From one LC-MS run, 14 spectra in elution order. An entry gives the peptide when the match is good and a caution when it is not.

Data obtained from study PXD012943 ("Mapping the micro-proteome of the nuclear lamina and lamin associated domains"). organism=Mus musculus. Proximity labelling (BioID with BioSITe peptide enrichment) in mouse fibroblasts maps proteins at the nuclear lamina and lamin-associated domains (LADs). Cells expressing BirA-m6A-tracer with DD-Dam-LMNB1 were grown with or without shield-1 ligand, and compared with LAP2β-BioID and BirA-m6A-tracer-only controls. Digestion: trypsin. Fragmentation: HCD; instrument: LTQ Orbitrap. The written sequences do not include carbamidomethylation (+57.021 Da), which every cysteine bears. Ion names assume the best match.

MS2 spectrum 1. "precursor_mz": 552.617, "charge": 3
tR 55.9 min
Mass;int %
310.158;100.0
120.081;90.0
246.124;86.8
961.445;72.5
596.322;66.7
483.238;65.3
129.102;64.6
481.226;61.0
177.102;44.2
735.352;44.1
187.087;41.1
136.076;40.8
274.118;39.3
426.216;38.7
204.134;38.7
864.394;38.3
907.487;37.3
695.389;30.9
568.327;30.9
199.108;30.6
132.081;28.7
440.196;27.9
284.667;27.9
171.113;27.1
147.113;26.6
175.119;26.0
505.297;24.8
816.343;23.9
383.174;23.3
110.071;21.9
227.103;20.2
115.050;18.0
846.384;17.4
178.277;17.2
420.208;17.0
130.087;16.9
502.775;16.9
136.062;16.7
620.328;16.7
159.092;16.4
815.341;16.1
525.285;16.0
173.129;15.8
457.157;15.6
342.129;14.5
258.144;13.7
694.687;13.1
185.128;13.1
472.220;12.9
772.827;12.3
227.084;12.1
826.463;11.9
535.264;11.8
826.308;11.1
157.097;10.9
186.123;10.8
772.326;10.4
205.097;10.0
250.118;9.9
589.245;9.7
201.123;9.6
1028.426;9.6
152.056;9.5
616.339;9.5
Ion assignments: y8 = 961.45, b4 = 596.32, b3 = 483.24, y1-18 = 129.10, y8^2 = 481.23, y6 = 735.35, b2 = 426.22, y7 = 864.39, b5 = 695.39, a4 = 568.33, y1 = 147.11, y4 = 505.30, y7-18 = 846.38, y1-17 = 130.09, y5 = 620.33, int. K[Biotin]GL = 525.29, int. PEDD = 457.16, int. PED = 342.13, y2-18 = 258.14, y8-18^2 = 472.22, b2-17^2 = 205.10
Sequences that fit:
#1 AK[Biotin]GLVPEDDTKEK: highly likely
Modified residues: biotinylation on K2 | Calculated monoisotopic mass: 1654.8236 Da | Protein's organism: Mus musculus | Observed mass: 1654.829 Da | Order not shown by the fragments: A1-K2, T10-E12

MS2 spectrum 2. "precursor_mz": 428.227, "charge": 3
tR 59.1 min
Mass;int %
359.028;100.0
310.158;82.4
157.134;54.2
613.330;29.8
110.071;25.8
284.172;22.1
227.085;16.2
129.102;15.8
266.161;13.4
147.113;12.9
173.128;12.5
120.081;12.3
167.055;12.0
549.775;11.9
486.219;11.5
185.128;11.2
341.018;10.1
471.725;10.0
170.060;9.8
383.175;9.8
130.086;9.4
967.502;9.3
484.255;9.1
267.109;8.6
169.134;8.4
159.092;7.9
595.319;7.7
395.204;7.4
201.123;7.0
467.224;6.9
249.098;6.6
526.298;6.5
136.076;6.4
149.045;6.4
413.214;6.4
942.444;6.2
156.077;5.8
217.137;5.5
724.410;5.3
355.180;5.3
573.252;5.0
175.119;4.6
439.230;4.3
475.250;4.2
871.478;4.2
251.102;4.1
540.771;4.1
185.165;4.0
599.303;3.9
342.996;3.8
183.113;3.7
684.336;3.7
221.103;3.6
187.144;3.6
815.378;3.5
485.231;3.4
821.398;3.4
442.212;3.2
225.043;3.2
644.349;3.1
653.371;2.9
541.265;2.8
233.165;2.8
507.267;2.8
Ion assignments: a2 = 157.13, y5 = 613.33, H immonium = 110.07, y2 = 284.17, y1-18 = 129.10, y2-18 = 266.16, y1 = 147.11, y7^2 = 549.78, b2 = 185.13, y1-17 = 130.09, y6 = 967.50, y6^2 = 484.26, y5-18 = 595.32, y3-18 = 395.20, int. SLEH = 467.22, y4 = 526.30, y3 = 413.21, int. MK[Biotin]S = 573.25, y6-18^2 = 475.25, y7-18^2 = 540.77, int. LMK[Biotin] = 599.30, int. K[Biotin]SLE = 684.34, y7-17^2 = 541.27
Sequences that fit:
#1 ALMK[Biotin]SLEHK: highly likely
Modified residues: biotinylation on K4 | Calculated monoisotopic mass: 1281.6573 Da | Protein's organism: Mus musculus | Observed mass: 1281.659 Da | Order not shown by the fragments: A1-L2

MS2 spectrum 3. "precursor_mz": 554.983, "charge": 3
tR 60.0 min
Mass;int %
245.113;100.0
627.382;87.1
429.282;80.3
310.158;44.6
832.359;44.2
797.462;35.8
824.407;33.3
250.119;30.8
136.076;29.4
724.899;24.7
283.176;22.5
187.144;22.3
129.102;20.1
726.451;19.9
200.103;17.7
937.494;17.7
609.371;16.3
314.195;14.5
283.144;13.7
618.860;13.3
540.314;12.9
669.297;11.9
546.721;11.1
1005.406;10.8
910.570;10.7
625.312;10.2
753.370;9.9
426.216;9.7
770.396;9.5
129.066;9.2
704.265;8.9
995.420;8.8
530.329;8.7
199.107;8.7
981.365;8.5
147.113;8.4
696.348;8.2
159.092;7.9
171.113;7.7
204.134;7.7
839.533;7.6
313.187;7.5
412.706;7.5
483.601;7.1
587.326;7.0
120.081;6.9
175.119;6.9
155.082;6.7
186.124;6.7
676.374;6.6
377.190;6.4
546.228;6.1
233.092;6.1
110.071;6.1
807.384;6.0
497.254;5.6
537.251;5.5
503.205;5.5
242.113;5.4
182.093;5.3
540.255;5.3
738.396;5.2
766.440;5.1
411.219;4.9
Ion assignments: y6 = 627.38, y4 = 429.28, b7 = 824.41, int. PGK = 283.18, y1-18 = 129.10, y7 = 726.45, b3 = 200.10, b8 = 937.49, y6-18 = 609.37, y6^2 = 314.20, y9 = 910.57, int. AQAK[Biotin] = 625.31, b6 = 753.37, b2 = 129.07, y5 = 530.33, y1 = 147.11, y8 = 839.53, b7^2 = 412.71, b6^2 = 377.19, b7-17 = 807.38, int. AK[Biotin]A = 497.25, b3-18 = 182.09
Sequences that fit:
#1 GAAQAK[Biotin]ALVPTPGKK: less likely
Observed mass: 1661.927 Da

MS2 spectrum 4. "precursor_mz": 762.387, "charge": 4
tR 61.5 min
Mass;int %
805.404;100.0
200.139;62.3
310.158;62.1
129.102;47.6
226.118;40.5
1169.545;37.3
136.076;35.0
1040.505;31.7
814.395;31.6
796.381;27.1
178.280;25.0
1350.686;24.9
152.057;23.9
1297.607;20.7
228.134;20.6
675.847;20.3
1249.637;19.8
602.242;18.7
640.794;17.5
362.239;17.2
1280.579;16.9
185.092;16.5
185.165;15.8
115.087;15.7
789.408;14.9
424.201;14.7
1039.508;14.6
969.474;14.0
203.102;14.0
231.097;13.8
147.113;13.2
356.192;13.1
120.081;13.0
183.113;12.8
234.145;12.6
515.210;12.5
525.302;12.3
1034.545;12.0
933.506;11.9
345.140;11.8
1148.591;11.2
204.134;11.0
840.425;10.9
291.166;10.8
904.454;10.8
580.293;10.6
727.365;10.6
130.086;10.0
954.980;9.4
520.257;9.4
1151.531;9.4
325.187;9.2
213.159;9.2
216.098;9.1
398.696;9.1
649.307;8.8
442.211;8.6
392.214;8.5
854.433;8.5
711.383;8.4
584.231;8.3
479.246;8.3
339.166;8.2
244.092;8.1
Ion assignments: y8 = 805.40, y1-18 = 129.10, b5 = 814.40, b5-18 = 796.38, y13 = 1350.69, y13^2 = 675.85, y12 = 1249.64, int. CK[Biotin]S = 602.24, a2 = 185.17, y15^2 = 789.41, b7 = 1039.51, y1 = 147.11, y10 = 1034.55, y9 = 933.51, int. TEN = 345.14, y11 = 1148.59, y2 = 204.13, y3 = 291.17, y17^2 = 904.45, y6 = 580.29, b4 = 727.37, y1-17 = 130.09, y18^2 = 954.98, b7^2 = 520.26, int. PQV = 325.19, b2 = 213.16, b5-18^2 = 398.70, y4 = 392.21, int. CK[Biotin]S-18 = 584.23, y5 = 479.25
Sequences that fit:
#1 VLCK[Biotin]SPQVTTENITTNTKPQTSTSGK: highly likely
Modified residues: biotinylation on K4 | Calculated monoisotopic mass: 3045.5111 Da | Protein's organism: Mus musculus | Observed mass: 3045.519 Da | Order not shown by the fragments: V1-L2, C3-K4, P6-Q7, T10-E11, N12-I13, P19-Q20

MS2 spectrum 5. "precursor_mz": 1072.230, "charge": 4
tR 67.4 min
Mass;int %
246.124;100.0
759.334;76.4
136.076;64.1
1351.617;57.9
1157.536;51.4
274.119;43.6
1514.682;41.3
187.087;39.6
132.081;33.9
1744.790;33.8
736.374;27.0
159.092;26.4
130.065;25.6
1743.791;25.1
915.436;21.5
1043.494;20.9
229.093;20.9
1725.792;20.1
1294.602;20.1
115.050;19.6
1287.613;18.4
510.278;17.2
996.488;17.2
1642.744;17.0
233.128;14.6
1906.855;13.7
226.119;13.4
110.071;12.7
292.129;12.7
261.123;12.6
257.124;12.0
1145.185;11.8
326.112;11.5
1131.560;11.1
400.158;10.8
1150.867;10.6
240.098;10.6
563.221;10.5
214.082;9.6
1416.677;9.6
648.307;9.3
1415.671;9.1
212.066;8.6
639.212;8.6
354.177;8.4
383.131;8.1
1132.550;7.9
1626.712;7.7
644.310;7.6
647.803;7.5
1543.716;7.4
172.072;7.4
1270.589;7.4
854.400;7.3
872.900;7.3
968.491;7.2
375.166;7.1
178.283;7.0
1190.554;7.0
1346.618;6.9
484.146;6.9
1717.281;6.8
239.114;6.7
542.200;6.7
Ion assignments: a2 = 246.12, y6 = 759.33, Y immonium = 136.08, y11 = 1351.62, y9 = 1157.54, b2 = 274.12, y12 = 1514.68, y14 iso1 = 1744.79, int. PQQRPE = 736.37, W immonium = 159.09, y14 = 1743.79, y7 = 915.44, y8 = 1043.49, int. NN = 229.09, y14-18 = 1725.79, y10 = 1294.60, int. PQQR = 510.28, y13 = 1642.74, int. YP-28 = 233.13, y15 = 1906.86, int. PQ = 226.12, H immonium = 110.07, int. YQ = 292.13, int. YP = 261.12, int. QQ = 257.12, int. GNNN = 400.16, y10^2 iso1 = 648.31, int. PQQ = 354.18, y10^2 = 647.80, int. GN = 172.07, int. NYP = 375.17, b5-17 = 542.20
Sequences that fit:
#1 SWGNNNYPQQRPEPYYQQQYTQYGHNQRPPYGYY at M+1: about even
#2 SWGNNNYPQ[Deamidated]QRPEPYYQQQYTQYGHNQRPPYGYY: less likely
#3 SWGNNNYPQQRPEPYYQ[Deamidated]QQYTQYGHNQRPPYGYY: less likely
#4 SWGNNNYPQQ[Deamidated]RPEPYYQQQYTQYGHNQRPPYGYY: less likely
Observed mass: 4284.891 Da (M+1 peak)

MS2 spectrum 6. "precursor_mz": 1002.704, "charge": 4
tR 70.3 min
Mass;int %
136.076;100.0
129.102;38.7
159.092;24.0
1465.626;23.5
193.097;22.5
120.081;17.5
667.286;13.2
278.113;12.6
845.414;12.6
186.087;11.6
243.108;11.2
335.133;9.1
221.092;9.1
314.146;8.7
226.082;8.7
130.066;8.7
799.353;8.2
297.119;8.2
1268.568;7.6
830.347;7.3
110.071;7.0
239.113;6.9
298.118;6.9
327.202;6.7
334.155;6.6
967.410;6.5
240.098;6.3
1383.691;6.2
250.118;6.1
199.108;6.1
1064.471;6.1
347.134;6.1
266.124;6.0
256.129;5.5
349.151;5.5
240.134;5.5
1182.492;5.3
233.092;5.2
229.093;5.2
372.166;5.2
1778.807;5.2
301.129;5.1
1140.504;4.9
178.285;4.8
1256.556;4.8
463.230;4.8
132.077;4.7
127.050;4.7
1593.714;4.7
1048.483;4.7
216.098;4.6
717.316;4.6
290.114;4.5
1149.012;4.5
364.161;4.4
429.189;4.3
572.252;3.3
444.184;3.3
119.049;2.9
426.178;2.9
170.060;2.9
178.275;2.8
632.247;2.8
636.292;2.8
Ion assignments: Y immonium = 136.08, W immonium = 159.09, y11 = 1465.63, a2 = 193.10, F immonium = 120.08, y5 = 667.29, int. YN = 278.11, int. QG = 186.09, int. NQ = 243.11, int. GYN = 335.13, b2 = 221.09, int. QQG = 314.15, int. PWSQHY = 799.35, b11 = 1268.57, y6 = 830.35, H immonium = 110.07, int. FW = 334.16, y7 = 967.41, int. YN-28 = 250.12, int. QH = 266.12, int. QGY = 349.15, y9 = 1182.49, int. WGQ = 372.17, y14 = 1778.81, int. HY = 301.13, b10 = 1140.50, b4 = 463.23, y12 = 1593.71, int. QS = 216.10, y18^2 = 1149.01, int. NQW = 429.19, int. PWSQH = 636.29
Sequences that fit:
#1 GYKNQSQGYNQWQQGQFWGQKPWSQHYHQGYY at M+1: highly likely
Modified residues: none | Calculated monoisotopic mass: 4005.7785 Da | Protein's organism: Mus musculus | Observed mass: 4006.787 Da (M+1 peak) | Order not shown by the fragments: G1-Y2, K3-N4, Q5-N10, W12-Q14, G15-W18, G19-Q20, P22-W23, S24-Q25, H28-Y32

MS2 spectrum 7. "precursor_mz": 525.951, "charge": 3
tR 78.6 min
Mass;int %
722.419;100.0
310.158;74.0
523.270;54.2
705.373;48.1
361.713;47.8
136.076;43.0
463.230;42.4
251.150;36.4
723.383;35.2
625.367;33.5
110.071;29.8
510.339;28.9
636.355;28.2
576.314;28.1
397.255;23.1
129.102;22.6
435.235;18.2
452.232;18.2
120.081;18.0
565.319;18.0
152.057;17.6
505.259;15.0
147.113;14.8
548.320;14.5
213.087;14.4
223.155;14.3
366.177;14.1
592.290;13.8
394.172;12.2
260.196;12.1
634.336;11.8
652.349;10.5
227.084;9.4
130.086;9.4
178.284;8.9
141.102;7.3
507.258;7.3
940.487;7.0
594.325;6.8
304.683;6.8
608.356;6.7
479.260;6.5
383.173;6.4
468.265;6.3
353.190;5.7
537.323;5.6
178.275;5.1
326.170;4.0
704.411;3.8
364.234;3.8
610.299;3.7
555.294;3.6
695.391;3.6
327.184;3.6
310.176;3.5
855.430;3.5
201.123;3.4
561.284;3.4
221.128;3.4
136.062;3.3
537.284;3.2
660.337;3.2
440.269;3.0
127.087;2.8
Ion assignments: y6 = 722.42, b3 = 523.27, b5-18 = 705.37, y6^2 = 361.71, int. PDLH = 463.23, int. LH = 251.15, b5 = 723.38, y5 = 625.37, H immonium = 110.07, y4 = 510.34, b4 = 636.36, int. PDLHL = 576.31, y3 = 397.26, y1-18 = 129.10, int. PK[Biotin] = 452.23, int. PK[Biotin]I = 565.32, b3-18 = 505.26, y1 = 147.11, int. PD = 213.09, int. LH-28 = 223.16, int. DLH = 366.18, y2 = 260.20, int. PK[Biotin]IS = 652.35, y1-17 = 130.09, a2 = 141.10, y8 = 940.49, a4 = 608.36, int. DLHL = 479.26, int. K[Biotin]I = 468.27, b5-18^2 = 353.19, int. PDL = 326.17, y6-18 = 704.41, int. LHL = 364.23, int. K[Biotin]IS = 555.29, a5 = 695.39, int. IS = 201.12, int. K[Biotin]IS-18 = 537.28, int. K[Biotin]I-28 = 440.27
Sequences that fit:
#1 APK[Biotin]ISMPDLHLK: more likely than not
Observed mass: 1574.831 Da

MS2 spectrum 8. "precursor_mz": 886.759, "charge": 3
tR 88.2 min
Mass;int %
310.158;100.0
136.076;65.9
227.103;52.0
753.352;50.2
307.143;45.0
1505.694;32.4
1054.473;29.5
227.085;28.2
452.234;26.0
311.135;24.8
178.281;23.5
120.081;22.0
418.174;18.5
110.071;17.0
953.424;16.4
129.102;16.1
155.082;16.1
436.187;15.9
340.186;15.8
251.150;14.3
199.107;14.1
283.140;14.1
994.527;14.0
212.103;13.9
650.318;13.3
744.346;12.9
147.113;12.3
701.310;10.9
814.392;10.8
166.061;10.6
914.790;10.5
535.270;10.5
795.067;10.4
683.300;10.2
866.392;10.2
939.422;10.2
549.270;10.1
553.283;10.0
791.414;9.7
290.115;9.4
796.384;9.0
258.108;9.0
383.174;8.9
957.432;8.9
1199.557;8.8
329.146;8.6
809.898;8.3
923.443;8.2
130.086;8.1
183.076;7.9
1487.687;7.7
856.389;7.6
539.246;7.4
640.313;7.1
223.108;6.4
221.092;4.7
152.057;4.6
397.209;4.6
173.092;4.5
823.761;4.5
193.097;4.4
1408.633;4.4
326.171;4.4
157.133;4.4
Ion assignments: y11^2 = 753.35, y2 = 307.14, y11 = 1505.69, y9 = 1054.47, b4-18 = 311.14, y3-18 = 418.17, y8 = 953.42, y1-18 = 129.10, y3 = 436.19, int. IPE = 340.19, y5 = 650.32, y11-18^2 = 744.35, y1 = 147.11, b8 = 701.31, b9 = 814.39, int. PK[Biotin]T-18 = 535.27, b8-18 = 683.30, y7 = 866.39, y4 = 549.27, int. PK[Biotin]T = 553.28, int. PELPK[Biotin] = 791.41, y2-17 = 290.12, b9-18 = 796.38, b3 = 258.11, b4 = 329.15, y12^2 = 809.90, y1-17 = 130.09, b2-18 = 183.08, y11-18 = 1487.69, int. PK[Biotin]TSSE = 856.39, b6-18 = 539.25, int. PK[Biotin]TS = 640.31, int. GIPE = 397.21, a2 = 173.09, y10 = 1408.63
Sequences that fit:
#1 EAGALDSGIPELPK[Biotin]TSSETLECK: highly likely
Modified residues: biotinylation on K14 | Calculated monoisotopic mass: 2657.2564 Da | Protein's organism: Mus musculus | Observed mass: 2657.255 Da | Order not shown by the fragments: E1-G3, L5-G8, P10-E11, S17-E18

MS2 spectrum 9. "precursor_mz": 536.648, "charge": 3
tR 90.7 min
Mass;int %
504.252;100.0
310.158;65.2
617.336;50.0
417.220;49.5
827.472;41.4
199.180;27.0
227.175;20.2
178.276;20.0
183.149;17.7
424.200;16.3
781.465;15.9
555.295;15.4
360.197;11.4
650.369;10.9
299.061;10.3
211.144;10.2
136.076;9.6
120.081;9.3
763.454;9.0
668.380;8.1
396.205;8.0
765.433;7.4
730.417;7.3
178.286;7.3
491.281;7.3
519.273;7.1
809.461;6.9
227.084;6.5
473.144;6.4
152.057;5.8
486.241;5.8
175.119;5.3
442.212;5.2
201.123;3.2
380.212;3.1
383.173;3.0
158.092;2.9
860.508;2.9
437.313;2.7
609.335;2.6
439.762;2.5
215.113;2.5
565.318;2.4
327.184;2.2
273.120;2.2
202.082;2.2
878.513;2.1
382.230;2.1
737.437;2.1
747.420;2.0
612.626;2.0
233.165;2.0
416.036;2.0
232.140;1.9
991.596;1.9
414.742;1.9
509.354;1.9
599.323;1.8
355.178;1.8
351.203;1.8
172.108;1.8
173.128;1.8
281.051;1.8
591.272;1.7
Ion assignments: y6 = 504.25, y7 = 617.34, y5 = 417.22, y9 = 827.47, a2 = 199.18, b2 = 227.18, int. PL-28 = 183.15, int. SK[Biotin]-18 = 424.20, b5 = 781.47, int. LSK[Biotin] = 555.30, y4 = 360.20, int. PL = 211.14, b5-18 = 763.45, int. LLSK[Biotin] = 668.38, y8 = 730.42, y9-18 = 809.46, y6-18 = 486.24, y1 = 175.12, int. SK[Biotin] = 442.21, int. LS = 201.12, y1-17 = 158.09, b6-18 = 860.51, b6^2 = 439.76, y2-17 = 215.11, int. K[Biotin]PL = 565.32, int. SGGA = 273.12, int. SGG = 202.08, b6 = 878.51, b5-18^2 = 382.23, y2 = 232.14, b7 = 991.60, y7-18 = 599.32, int. LS-28 = 173.13
Sequences that fit:
#1 ILLSK[Biotin]PLLSGGAGR: highly likely
Modified residues: biotinylation on K5 | Calculated monoisotopic mass: 1606.9229 Da | Protein's organism: Mus musculus | Observed mass: 1606.922 Da | Order not shown by the fragments: L3-K5, G11-A12

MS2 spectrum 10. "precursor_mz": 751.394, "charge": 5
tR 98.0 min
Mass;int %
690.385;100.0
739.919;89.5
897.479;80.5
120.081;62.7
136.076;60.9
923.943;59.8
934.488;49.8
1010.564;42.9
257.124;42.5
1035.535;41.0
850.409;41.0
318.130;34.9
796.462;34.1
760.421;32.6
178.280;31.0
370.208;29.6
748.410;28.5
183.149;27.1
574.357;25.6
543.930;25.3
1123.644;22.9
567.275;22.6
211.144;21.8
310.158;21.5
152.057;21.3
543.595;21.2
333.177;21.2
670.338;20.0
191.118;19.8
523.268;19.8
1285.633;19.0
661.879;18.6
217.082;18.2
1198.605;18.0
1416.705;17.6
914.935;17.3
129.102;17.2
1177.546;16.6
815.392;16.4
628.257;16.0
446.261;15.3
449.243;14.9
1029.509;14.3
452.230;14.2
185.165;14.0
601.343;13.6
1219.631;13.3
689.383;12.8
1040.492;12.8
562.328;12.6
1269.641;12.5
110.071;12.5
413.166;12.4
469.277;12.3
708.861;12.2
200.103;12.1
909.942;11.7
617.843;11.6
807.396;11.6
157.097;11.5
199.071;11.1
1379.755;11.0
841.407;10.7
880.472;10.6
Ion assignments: y13^2 = 690.39, y14^2 = 739.92, y8 = 897.48, y9 = 1010.56, int. GAQ = 257.12, y15^2 = 796.46, y7 = 760.42, int. GAQL = 370.21, y5 = 574.36, y10 = 1123.64, y3 = 333.18, int. PK[Biotin]A = 523.27, y12^2 = 661.88, y1-18 = 129.10, y4 = 446.26, y8^2 = 449.24, y6 = 689.38, y10^2 = 562.33, H immonium = 110.07, y11-17^2 = 617.84, y13 = 1379.76
Sequences that fit:
#1 MATDMSQGELIHPK[Biotin]ALPLIVGAQLIHADKLGEK at M+2: less likely
#2 MATDMSQ[Deamidated]GELIHPK[Biotin]ALPLIVGAQLIHADKLGEK at M+1: less likely
Observed mass: 3751.934 Da (M+2 peak)

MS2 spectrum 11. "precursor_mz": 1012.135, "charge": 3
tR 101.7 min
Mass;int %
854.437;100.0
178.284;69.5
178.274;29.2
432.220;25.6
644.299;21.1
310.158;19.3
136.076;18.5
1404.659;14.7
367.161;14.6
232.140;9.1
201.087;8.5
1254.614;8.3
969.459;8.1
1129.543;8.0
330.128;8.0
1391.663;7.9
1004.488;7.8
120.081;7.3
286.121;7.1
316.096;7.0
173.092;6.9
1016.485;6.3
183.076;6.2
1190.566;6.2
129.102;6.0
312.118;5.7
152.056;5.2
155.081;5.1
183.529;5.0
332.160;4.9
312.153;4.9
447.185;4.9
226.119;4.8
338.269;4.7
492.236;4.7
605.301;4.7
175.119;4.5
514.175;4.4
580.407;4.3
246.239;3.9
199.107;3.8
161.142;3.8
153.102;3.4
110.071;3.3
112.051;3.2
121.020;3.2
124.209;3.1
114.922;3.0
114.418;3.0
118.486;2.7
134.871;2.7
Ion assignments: y8 = 854.44, y4 = 432.22, y6 = 644.30, y2 = 232.14, b2 = 201.09, y11 = 1254.61, y9 = 969.46, y18^2 = 1129.54, b3 = 330.13, y12 = 1391.66, int. PMG = 286.12, a2 = 173.09, b2-18 = 183.08, b3-18 = 312.12, int. VDP = 312.15, int. K[Biotin]H = 492.24, y1 = 175.12, H immonium = 110.07
Sequences that fit:
#1 EAEMDSIPMGLNK[Biotin]HWVDPLPDAEGR at M+1: about even
Observed mass: 3033.383 Da (M+1 peak)

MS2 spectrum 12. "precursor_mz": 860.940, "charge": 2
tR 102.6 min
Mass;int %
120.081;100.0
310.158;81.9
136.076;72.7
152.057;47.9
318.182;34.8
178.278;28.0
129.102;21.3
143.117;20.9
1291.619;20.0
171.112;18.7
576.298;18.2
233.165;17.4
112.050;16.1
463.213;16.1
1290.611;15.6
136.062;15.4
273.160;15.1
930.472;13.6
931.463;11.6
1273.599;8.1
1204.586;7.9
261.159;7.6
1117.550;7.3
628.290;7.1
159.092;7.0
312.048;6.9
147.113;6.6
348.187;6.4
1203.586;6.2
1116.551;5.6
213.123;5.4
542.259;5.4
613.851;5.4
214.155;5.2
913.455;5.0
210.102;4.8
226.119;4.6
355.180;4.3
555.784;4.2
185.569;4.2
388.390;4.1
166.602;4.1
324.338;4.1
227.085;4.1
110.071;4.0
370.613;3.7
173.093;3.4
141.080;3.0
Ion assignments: F immonium = 120.08, b3 = 318.18, y1-18 = 129.10, a2 = 143.12, y9 iso1 = 1291.62, b2 = 171.11, y5 = 576.30, y4 = 463.21, y9 = 1290.61, y6 = 930.47, y9-17 = 1273.60, y8 iso1 = 1204.59, y7 iso1 = 1117.55, int. SWK[Biotin] = 628.29, W immonium = 159.09, y1 = 147.11, y3 = 348.19, y8 = 1203.59, y7 = 1116.55
Sequences that fit:
#1 GLFLSSWK[Biotin]LDNSK: highly likely
Modified residues: biotinylation on K8 | Calculated monoisotopic mass: 1719.8654 Da | Protein's organism: Mus musculus | Observed mass: 1719.865 Da | Order not shown by the fragments: G1-L2, N11-S12

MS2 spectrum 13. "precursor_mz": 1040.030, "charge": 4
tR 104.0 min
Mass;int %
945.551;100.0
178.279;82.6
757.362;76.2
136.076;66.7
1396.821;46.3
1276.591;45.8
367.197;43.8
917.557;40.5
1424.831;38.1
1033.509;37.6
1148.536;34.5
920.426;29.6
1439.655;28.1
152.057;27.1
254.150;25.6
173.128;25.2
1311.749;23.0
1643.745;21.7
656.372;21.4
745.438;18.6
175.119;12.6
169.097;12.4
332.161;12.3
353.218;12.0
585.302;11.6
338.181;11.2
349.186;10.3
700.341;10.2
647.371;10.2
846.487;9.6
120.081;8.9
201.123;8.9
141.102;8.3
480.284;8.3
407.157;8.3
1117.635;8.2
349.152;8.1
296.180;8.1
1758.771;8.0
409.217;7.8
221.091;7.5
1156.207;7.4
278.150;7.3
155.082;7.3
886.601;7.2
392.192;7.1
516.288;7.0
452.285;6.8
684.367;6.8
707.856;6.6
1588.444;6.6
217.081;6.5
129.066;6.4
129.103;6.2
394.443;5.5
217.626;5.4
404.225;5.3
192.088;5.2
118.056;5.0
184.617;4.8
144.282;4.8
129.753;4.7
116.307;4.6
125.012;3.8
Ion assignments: b9 = 945.55, y7 = 757.36, Y immonium = 136.08, a14 = 1396.82, y12 = 1276.59, int. PPTA = 367.20, a9 = 917.56, b14 = 1424.83, y9 = 1033.51, y10 = 1148.54, y8 = 920.43, y13 = 1439.66, int. PGV = 254.15, a2 = 173.13, b13 = 1311.75, y15 = 1643.75, b13^2 = 656.37, y1 = 175.12, int. PA = 169.10, int. PAY = 332.16, int. AIPA = 353.22, int. PAYPGV = 585.30, y2 = 338.18, y6 = 700.34, b13-18^2 = 647.37, b8 = 846.49, F immonium = 120.08, b2 = 201.12, int. PA-28 = 141.10, int. PPTAI = 480.28, int. YQD = 407.16, int. GGYA = 349.15, y16 = 1758.77, y3 = 409.22, int. YG = 221.09, int. PG = 155.08, y3-17 = 392.19, int. GA = 129.07
Sequences that fit:
#1 TVYGAVR[Dimethyl]AVPPTAIPAYPGVVYQDGFYGADLYGGYAAYR: less likely
Observed mass: 4156.091 Da

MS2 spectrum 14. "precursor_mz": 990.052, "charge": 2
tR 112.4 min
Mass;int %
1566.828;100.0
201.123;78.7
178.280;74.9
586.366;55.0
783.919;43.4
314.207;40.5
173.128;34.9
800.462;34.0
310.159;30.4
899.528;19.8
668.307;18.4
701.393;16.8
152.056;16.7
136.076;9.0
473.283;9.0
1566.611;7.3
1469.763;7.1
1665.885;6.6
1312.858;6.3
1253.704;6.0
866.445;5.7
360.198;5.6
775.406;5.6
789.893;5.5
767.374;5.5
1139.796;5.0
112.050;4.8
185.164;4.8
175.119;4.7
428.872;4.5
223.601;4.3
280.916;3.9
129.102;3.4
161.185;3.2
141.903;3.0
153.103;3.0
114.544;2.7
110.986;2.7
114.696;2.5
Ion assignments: y12 = 1566.83, b2 = 201.12, y5 = 586.37, y12^2 = 783.92, b3 = 314.21, a2 = 173.13, y7 = 800.46, y8 = 899.53, int. PSEK[Biotin] = 668.31, y6 = 701.39, y4 = 473.28, y11 = 1469.76, y13 = 1665.89, y9 = 1253.70, int. PSEK[Biotin]VV = 866.45, y3 = 360.20, y12-17^2 = 775.41, int. PSEK[Biotin]V = 767.37, y1 = 175.12
Sequences that fit:
#1 TVIVPSEK[Biotin]VVDLLANR: highly likely
Modified residues: biotinylation on K8 | Calculated monoisotopic mass: 1978.0921 Da | Protein's organism: Mus musculus | Observed mass: 1978.089 Da | Order not shown by the fragments: T1-V2, S6-E7, A14-N15